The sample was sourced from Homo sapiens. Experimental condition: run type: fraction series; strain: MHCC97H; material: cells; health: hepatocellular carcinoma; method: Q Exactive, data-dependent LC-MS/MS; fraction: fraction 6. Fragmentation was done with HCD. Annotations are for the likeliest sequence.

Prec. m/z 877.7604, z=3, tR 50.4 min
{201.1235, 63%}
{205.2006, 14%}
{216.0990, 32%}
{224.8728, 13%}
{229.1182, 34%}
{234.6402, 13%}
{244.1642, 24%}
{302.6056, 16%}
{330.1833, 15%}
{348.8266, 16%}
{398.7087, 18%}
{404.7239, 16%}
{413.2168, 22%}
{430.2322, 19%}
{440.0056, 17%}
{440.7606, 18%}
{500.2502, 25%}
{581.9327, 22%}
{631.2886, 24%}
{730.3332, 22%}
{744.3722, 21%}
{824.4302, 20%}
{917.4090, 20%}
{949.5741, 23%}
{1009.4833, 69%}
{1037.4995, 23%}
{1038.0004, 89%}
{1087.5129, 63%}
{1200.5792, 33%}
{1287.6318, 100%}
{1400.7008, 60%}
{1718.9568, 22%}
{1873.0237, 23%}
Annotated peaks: a2 (201.1235) | int. SGA (216.0990) | b2 (229.1182) | y3 (413.2168) | y4 (500.2502) | y5 (631.2886) | y6 (744.3722) | y18 2+ (1037.4995) | y18 2+ M+1 (1038.0004) | y9 (1087.5129) | y10 (1200.5792) | y11 (1287.6318) | y12 (1400.7008)
Interpretation: VESGALGPEENFLSLDDILMSHEK picked at isotope +1 75%; VESGALGPEEN(+0.98)FLSLDDILMSHEK 10%
Protein match: DNA replication complex GINS protein PSF3 (GINS3, Q9BRX5)
Protein positions: 8-31
Neutral mass: 2630.259 Da (M+1 peak)